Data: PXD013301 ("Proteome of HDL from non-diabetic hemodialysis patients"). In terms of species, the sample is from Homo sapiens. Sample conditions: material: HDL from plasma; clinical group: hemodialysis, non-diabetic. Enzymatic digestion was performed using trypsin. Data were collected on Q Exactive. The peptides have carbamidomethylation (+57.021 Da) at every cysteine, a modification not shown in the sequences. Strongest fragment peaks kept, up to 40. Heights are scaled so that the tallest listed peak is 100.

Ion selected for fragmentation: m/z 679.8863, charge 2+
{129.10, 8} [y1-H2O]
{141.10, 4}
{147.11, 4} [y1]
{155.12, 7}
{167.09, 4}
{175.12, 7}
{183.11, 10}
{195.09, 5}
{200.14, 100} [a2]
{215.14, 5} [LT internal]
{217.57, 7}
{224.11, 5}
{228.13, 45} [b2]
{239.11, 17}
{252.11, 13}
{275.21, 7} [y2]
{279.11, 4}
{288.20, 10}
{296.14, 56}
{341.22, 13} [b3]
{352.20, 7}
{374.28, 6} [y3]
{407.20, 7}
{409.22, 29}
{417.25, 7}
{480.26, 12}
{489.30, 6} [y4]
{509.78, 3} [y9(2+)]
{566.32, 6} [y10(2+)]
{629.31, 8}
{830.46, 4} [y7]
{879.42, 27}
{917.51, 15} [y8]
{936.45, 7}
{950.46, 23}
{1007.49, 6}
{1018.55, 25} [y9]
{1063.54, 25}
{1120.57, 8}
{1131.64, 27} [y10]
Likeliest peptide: NILTSNNIDVKK, probability 0.99
Chemical formula: C58H103N17O20 | Intensity explained: 47% | Cleavages seen: 8 of 11 | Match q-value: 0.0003 | Taxon: Homo sapiens | Measured neutral mass: 1357.758 Da